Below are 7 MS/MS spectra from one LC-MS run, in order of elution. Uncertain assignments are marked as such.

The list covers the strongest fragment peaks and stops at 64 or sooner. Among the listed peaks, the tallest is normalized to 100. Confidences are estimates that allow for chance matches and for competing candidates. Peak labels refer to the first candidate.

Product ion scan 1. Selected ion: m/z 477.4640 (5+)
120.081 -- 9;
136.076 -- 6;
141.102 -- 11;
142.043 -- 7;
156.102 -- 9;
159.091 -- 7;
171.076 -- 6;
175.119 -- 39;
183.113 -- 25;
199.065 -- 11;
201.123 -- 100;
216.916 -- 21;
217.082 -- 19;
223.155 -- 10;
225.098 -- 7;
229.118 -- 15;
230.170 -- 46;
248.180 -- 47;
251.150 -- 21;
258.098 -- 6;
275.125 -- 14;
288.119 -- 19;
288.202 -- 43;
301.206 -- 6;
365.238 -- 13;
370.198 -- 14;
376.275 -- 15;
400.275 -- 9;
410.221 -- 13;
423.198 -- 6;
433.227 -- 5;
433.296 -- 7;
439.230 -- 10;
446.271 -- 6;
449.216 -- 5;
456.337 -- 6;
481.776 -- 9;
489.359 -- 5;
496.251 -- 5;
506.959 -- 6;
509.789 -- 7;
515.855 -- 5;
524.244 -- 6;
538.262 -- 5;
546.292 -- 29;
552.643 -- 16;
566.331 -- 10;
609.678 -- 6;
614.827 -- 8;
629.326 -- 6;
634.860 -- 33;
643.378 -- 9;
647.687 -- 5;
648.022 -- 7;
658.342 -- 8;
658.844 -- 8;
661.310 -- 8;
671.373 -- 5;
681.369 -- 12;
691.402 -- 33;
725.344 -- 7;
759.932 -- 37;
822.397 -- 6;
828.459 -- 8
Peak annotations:
| m/z | ion |
|---|---|
| 175.119 | y1 |
| 201.123 | a2 |
| 217.082 | int. TD |
| 223.155 | int. HL-CO |
| 229.118 | b2 |
| 230.170 | cleaved tag |
| 251.150 | int. HL |
| 275.125 | int. HH |
| 288.119 | int. TDA |
| 288.202 | y2 |
| 423.198 | int. DAVH |
| 433.227 | b8^2+ |
| 506.959 | y10^3+ |
| 509.789 | y6^2+ |
| 546.292 | y4 |
| 552.643 | y11^3+ |
| 566.331 | y7^2+ |
| 634.860 | y8^2+ |
| 647.687 | y14^3+ |
| 648.022 | y14^3+ iso1 |
| 661.310 | y5 |
| 681.369 | y15^3+ |
| 691.402 | y9^2+ |
| 759.932 | y10^2+ |
| 828.459 | y11^2+ |
ID: LDITDAVHHLHLK(tmt)DEEIR
ID confidence: near certain
Mods: a TMT 6/10/11-plex tag on K13; Formula: C102[13C]4H172N29[15N]O32; Protein match: Hemocyanin type 1 (A0A7R6RYX0); Precursor neutral mass: 2382.284 Da

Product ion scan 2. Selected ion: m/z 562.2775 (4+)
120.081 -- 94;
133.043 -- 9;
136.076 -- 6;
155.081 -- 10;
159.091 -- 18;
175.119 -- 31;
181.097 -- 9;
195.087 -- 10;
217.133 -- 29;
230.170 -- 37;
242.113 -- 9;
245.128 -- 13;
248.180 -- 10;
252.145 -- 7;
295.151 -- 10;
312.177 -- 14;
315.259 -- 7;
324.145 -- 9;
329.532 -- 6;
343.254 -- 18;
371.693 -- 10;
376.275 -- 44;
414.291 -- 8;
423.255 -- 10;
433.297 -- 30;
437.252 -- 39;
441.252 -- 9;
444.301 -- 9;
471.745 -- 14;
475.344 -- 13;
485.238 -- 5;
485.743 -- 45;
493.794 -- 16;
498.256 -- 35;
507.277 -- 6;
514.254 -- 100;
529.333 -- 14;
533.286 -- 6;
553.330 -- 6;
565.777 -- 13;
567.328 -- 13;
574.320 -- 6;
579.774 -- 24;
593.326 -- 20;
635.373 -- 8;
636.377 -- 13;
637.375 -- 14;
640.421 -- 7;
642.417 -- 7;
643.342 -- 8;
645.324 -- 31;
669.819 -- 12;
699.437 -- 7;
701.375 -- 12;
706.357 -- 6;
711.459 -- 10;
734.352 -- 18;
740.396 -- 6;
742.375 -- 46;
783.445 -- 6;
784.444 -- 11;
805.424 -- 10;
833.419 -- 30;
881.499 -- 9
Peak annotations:
| m/z | ion |
|---|---|
| 120.081 | imm(F) |
| 133.043 | imm(C(cam)) |
| 159.091 | imm(W) |
| 175.119 | y1 |
| 195.087 | int. HG |
| 217.133 | int. FP-CO |
| 230.170 | cleaved tag |
| 245.128 | int. FP |
| 295.151 | y2-NH3 |
| 312.177 | y2 |
| 315.259 | a1 |
| 324.145 | int. WH |
| 343.254 | b1 |
| 371.693 | y5^2+ |
| 414.291 | b2 |
| 485.743 | b6^2+ |
| 498.256 | y3 |
| 514.254 | b7^2+ |
| 574.320 | b3 |
| 579.774 | b8^2+ |
| 645.324 | y4 |
| 669.819 | b10-H2O^2+ |
| 706.357 | a4 |
| 734.352 | b4 |
| 742.375 | y5 |
| 805.424 | a5 |
| 833.419 | b5 |
ID: (tmt)-IAC(cam)C(cam)VHGMPTFPFWHR via the M+1 peak
ID confidence: near certain
Mods: a TMT 6/10/11-plex tag on the N-terminus, carbamidomethylation on C3 and carbamidomethylation on C4; Formula: C100[13C]4H150N27[15N]O22S3; Protein match: Hemocyanin type 1 (A0A7R6RYX0); Precursor neutral mass: 2245.081 Da (M+1 peak)

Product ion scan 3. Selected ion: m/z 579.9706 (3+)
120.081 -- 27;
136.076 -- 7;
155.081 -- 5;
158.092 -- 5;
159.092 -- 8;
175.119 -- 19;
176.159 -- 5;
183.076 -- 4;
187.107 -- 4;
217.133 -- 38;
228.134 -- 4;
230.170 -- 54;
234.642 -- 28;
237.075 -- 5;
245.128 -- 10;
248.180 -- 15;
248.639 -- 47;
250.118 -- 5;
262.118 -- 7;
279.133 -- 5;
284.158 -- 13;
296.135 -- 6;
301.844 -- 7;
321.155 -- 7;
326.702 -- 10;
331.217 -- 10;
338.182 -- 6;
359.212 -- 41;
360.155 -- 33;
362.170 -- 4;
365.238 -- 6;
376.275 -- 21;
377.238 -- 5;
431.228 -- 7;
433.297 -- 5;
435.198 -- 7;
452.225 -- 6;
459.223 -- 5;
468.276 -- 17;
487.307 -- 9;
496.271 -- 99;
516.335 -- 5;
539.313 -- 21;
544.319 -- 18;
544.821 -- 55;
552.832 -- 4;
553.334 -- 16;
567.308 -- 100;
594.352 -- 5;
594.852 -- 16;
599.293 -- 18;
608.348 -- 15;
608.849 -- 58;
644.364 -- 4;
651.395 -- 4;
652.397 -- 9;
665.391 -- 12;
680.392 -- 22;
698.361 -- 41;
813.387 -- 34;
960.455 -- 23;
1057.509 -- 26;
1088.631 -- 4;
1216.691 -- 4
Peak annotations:
| m/z | ion |
|---|---|
| 120.081 | imm(F) |
| 136.076 | imm(Y) |
| 158.092 | y1-NH3 |
| 175.119 | y1 |
| 217.133 | int. PF-CO |
| 230.170 | cleaved tag |
| 245.128 | int. PF |
| 248.639 | b2^2+ |
| 262.118 | int. FN |
| 284.158 | b3^2+ |
| 321.155 | y2-NH3 |
| 331.217 | a1 |
| 338.182 | y2 |
| 359.212 | b1 |
| 360.155 | int. PFD |
| 362.170 | int. FDV |
| 435.198 | y3-NH3 |
| 452.225 | y3 |
| 459.223 | int. PFDV |
| 468.276 | a2 |
| 496.271 | b2 |
| 539.313 | a3 |
| 567.308 | b3 |
| 599.293 | y4 |
| 652.397 | a4 |
| 680.392 | b4 |
| 698.361 | y5 |
| 813.387 | y6 |
| 960.455 | y7 |
| 1057.509 | y8 |
ID: (tmt)-EHAIPFDVFNYR via the M+1 peak
ID confidence: near certain
Mods: a TMT 6/10/11-plex tag on the N-terminus; Formula: C79[13C]4H118N19[15N]O21; Protein match: Hemocyanin type 1 (A0A7R6RYX0); Precursor neutral mass: 1736.890 Da (M+1 peak)

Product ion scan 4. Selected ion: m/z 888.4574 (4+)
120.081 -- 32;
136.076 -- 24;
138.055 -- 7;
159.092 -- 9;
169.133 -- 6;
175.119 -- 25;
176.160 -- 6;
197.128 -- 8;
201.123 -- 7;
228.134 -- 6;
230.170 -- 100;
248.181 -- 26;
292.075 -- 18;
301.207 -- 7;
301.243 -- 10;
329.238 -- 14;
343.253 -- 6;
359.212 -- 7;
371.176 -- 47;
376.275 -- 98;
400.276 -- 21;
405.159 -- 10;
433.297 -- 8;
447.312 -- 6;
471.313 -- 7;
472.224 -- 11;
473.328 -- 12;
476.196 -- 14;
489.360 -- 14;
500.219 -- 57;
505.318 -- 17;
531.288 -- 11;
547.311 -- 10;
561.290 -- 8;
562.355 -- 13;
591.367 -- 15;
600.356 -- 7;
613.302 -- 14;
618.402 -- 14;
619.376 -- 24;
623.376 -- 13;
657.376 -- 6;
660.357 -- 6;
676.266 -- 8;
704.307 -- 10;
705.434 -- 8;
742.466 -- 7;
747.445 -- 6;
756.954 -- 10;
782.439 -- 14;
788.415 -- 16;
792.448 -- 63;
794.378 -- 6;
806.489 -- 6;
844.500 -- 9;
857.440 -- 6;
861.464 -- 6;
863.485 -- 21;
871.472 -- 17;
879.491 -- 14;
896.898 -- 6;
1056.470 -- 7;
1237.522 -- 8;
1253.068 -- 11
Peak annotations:
| m/z | ion |
|---|---|
| 120.081 | imm(F) |
| 136.076 | imm(Y) |
| 175.119 | y1 |
| 230.170 | cleaved tag |
| 301.207 | b1 |
| 400.276 | b2 |
| 547.311 | b3 |
| 623.376 | b7^2+ |
| 756.954 | b10^2+ |
| 794.378 | y6 |
| 806.489 | b11^2+ |
| 896.898 | y14-H2O^2+ |
| 1056.470 | y8 |
ID: (tmt)-AVM(ox)PPFK(tmt)PAVVQTDEVFYFDQEFTNR via the M+1 peak
ID confidence: likely
Runners-up: (tmt)-AVM(ox)PPFK(tmt)PAVVQ(deam)TDEVFYFDQEFTNR [long shot]
A deamidated peptide is hard to tell from a heavier isotope of the unmodified one.
Protein match: non-specific serine/threonine protein kinase (S6K, A0A8F5XZH4); Precursor neutral mass: 3549.800 Da (M+1 peak)

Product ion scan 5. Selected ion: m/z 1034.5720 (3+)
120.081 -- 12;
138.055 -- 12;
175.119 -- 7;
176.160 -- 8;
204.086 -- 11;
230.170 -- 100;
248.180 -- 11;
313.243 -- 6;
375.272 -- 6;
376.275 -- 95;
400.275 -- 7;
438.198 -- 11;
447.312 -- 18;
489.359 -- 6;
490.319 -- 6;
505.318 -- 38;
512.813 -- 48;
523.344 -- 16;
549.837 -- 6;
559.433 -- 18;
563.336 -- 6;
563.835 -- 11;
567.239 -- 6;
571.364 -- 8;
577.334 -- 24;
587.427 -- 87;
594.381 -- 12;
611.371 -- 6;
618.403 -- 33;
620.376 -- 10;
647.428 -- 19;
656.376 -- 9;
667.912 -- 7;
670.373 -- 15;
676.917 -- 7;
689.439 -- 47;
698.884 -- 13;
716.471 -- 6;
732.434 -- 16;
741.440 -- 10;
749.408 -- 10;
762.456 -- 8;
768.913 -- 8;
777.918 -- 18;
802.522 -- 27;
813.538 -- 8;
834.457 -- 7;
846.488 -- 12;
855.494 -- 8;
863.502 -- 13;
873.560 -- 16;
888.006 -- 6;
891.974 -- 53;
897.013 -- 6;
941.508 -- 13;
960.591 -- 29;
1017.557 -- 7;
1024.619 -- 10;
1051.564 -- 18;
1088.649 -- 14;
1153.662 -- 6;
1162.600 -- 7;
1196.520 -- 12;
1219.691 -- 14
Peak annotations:
| m/z | ion |
|---|---|
| 230.170 | cleaved tag |
| 376.275 | y1 |
| 438.198 | int. PPQD |
| 505.318 | y2 |
| 512.813 | b5^2+ |
| 559.433 | a1 |
| 567.239 | int. PPQDE |
| 577.334 | b6^2+ |
| 587.427 | b1 |
| 618.403 | y3 |
| 670.373 | b7^2+ |
| 689.439 | y4 |
| 698.884 | b8^2+ |
| 749.408 | b9^2+ |
| 768.913 | b10-H2O^2+ |
| 777.918 | b10^2+ |
| 802.522 | y5 |
| 834.457 | b11^2+ |
| 873.560 | y6 |
| 891.974 | b12^2+ |
| 941.508 | b13^2+ |
| 960.591 | y7 |
| 1024.619 | b5 |
| 1088.649 | y8 |
| 1153.662 | b6 |
| 1219.691 | y9 |
ID: (tmt)-K(tmt)PPQDEWGTGLDVMQSALALEK(tmt) via the M+1 peak
ID confidence: near certain
Mods: a TMT 6/10/11-plex tag on the N-terminus, a TMT 6/10/11-plex tag on K1 and a TMT 6/10/11-plex tag on K22; Formula: C130[13C]12H229N30[15N]3O41S; Protein match: Ferritin (E2E9D9); Precursor neutral mass: 3100.694 Da (M+1 peak)

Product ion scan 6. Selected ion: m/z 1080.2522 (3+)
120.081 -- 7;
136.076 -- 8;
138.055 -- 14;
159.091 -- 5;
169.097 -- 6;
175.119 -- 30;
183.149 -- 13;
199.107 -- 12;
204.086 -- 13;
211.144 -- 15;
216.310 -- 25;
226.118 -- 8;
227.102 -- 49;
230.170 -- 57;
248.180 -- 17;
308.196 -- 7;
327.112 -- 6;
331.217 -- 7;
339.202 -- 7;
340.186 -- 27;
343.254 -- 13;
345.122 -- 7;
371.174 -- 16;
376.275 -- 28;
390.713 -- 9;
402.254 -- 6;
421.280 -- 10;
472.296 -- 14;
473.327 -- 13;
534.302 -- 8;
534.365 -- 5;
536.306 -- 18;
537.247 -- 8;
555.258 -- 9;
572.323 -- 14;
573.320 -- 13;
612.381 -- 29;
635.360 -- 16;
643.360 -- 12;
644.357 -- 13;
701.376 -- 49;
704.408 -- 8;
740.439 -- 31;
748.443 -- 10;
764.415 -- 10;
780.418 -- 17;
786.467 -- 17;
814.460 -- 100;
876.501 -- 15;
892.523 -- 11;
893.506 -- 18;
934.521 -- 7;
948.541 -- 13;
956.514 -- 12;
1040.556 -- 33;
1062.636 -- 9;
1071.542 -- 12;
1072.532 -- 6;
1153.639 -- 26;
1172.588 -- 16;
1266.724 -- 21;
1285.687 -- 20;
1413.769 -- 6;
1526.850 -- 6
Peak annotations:
| m/z | ion |
|---|---|
| 175.119 | y1 |
| 183.149 | int. LP-CO |
| 199.107 | int. PE-CO |
| 211.144 | int. LP |
| 226.118 | int. QP |
| 227.102 | int. PE |
| 230.170 | cleaved tag |
| 331.217 | b1 |
| 339.202 | int. PQL |
| 340.186 | int. LPE |
| 371.174 | int. PLC(cam) |
| 402.254 | b2 |
| 573.320 | b4 |
| 612.381 | y5 |
| 644.357 | b5 |
| 701.376 | b6 |
| 740.439 | y6 |
| 786.467 | a7 |
| 814.460 | b7 |
| 893.506 | b8-H2O |
| 956.514 | y8 |
| 1040.556 | b9 |
| 1071.542 | y9 |
| 1153.639 | b10 |
| 1172.588 | y10 |
| 1266.724 | b11 |
ID: (tmt)-TAGNAGLPELIPLC(cam)TTIITDTDQPQLVR via the M+2 peak
ID confidence: near certain
Mods: a TMT 6/10/11-plex tag on the N-terminus and carbamidomethylation on C14; Formula: C138[13C]4H239N36[15N]O46S; Protein match: Vitellogenin (Vg, A9ZQ48); Precursor neutral mass: 3237.735 Da (M+2 peak)

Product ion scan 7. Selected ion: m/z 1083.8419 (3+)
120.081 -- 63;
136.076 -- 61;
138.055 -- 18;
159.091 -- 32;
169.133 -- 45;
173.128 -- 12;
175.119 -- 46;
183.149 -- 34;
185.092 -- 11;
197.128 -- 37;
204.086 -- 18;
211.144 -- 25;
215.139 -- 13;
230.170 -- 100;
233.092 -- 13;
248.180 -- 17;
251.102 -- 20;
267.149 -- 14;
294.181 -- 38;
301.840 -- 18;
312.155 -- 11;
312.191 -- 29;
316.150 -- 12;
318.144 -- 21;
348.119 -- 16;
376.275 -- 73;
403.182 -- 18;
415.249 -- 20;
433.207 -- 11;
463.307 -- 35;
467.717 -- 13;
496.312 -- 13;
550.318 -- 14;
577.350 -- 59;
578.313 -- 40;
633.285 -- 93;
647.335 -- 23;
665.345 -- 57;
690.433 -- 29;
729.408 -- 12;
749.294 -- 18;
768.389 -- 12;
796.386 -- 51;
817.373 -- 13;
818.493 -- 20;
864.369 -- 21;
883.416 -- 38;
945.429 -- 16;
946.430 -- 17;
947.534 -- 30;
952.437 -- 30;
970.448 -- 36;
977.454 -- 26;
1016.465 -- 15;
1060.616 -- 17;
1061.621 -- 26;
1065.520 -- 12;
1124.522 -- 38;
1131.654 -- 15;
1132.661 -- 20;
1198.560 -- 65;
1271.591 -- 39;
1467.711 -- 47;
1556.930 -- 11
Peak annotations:
| m/z | ion |
|---|---|
| 120.081 | imm(F) |
| 136.076 | imm(Y) |
| 175.119 | y1 |
| 230.170 | cleaved tag |
| 312.155 | int. DPV |
| 415.249 | b2 |
| 550.318 | a3 |
| 578.313 | b3 |
| 647.335 | b4-H2O |
| 665.345 | b4 |
| 768.389 | a5 |
| 796.386 | b5 |
| 883.416 | b6 |
| 952.437 | b7-H2O |
| 970.448 | b7 |
| 1065.520 | b8-H2O |
ID: (tmt)-GQYSMSSLEYSAFDPVFFLHHAN(deam)TDR
ID confidence: likely
Runners-up: (tmt)-GQYSMSSLEYSAFDPVFFLHHANTDR via the M+1 peak [long shot]
A deamidated peptide is hard to tell from a heavier isotope of the unmodified one.
Protein match: Hemocyanin type 1 (A0A7R6RYX0); Precursor neutral mass: 3248.504 Da

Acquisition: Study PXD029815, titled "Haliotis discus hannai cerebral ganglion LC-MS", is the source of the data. The sample was obtained from Haliotis discus hannai. The study asks why abalone movement behaviour differs between day and night. Cerebral ganglia of Haliotis discus hannai were collected at midnight (group D) and noon (group L) and compared by TMT quantitative proteomics; the labelled peptide mix was fractionated into 10 fractions, each run once. The digest was prepared with trypsin. Instrument used: LTQ FT. Fragmentation used: HCD.